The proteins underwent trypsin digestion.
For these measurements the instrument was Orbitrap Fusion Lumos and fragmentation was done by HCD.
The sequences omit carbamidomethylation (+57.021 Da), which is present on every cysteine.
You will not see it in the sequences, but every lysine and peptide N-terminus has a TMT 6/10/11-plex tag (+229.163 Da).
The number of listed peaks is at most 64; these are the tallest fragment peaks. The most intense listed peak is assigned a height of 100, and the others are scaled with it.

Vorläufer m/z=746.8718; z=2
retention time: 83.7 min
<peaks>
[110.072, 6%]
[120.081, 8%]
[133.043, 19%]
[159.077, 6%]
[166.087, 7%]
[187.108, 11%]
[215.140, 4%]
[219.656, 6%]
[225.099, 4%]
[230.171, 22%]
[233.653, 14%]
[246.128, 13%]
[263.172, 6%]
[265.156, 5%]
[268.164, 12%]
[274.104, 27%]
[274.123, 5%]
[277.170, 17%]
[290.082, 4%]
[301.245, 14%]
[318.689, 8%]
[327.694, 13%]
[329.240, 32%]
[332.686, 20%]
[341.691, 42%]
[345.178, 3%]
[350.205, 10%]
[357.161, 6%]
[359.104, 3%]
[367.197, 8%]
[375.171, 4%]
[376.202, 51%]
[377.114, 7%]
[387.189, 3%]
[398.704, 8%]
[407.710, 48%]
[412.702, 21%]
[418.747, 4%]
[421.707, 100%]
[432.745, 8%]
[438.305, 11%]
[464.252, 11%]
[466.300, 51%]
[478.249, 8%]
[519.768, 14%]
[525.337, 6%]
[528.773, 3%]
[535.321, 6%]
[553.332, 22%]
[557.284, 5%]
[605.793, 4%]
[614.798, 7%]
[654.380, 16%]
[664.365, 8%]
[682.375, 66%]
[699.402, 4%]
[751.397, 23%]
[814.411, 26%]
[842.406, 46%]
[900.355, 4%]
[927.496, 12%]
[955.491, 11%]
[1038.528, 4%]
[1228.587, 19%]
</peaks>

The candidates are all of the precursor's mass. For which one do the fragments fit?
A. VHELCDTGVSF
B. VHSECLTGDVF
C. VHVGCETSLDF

B: VHSECLTGDVF. Ion matches (b and y): 3 for A, 14 for B and 3 for C.

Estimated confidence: high
Fragment assignments:
immonium H: 110.072
immonium F: 120.081
immonium C(cam): 133.043
int(TG): 159.077
y1: 166.087
int(LT): 215.140
int(HS): 225.099
cleaved tag: 230.171
int(CL-CO): 246.128
y2: 265.156
int(TGD): 274.104
int(CL): 274.123
int(EC): 290.082
a1: 301.245
b1: 329.240
int(CLT-H2O): 357.161
int(SEC-H2O): 359.104
int(CLT): 375.171
int(SEC): 377.114
int(LTGD): 387.189
b5-H2O++: 412.702
b5++: 421.707
a2: 438.305
b2: 466.300
b6++: 478.249
b7-H2O++: 519.768
a3: 525.337
b7++: 528.773
b3-H2O: 535.321
b3: 553.332
b8++: 557.284
b9-H2O++: 605.793
b9++: 614.798
a4: 654.380
b4-H2O: 664.365
b4: 682.375
a5: 814.411
b5: 842.406
a6: 927.496
b6: 955.491
b7-H2O: 1038.528
b9: 1228.587